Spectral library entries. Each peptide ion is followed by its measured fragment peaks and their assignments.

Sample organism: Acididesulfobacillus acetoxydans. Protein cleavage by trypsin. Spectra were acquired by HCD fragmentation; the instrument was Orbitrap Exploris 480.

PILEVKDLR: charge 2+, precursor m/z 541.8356
-----
104.0536:5
110.0720:6
115.0869:4
120.0817:5
129.1029:15
130.0872:3
136.0768:5
143.0826:6
147.1141:5
169.0989:4
169.1353:4
173.0939:3
175.1210:10 y1
183.1501:75 a2
185.1667:3
186.1245:11
187.1087:12
199.1827:3
203.1243:3
211.1451:40 b2
211.1679:3
214.1201:9
215.1041:4
237.1255:3
243.1365:4 int LE
288.2046:77 y2
315.1701:3
324.2299:9 b3
385.2541:13
399.7348:4
403.2360:5 y3
425.2801:3 a4
436.7662:23 y7 2+
453.2749:14 b4
462.2904:7
487.3039:3
493.3097:16 y8 2+
498.3038:4
524.3317:3
531.3286:10 y4
552.3452:7 b5
585.3322:5
586.3635:4
601.4049:3
604.3708:7
630.3967:25 y5
648.8080:7
649.3203:3
672.4448:7
737.4269:4
738.4180:3
741.4231:4 y6-H2O
749.4359:4
759.4419:39 y6
767.4440:4
769.4964:40
777.4611:4 b7-H2O
795.4672:20 b7
855.4994:3 y7-NH3
868.4775:10
872.5244:100 y7
880.4780:4
941.5947:4
985.6096:17 y8
-----
Match probability: 99%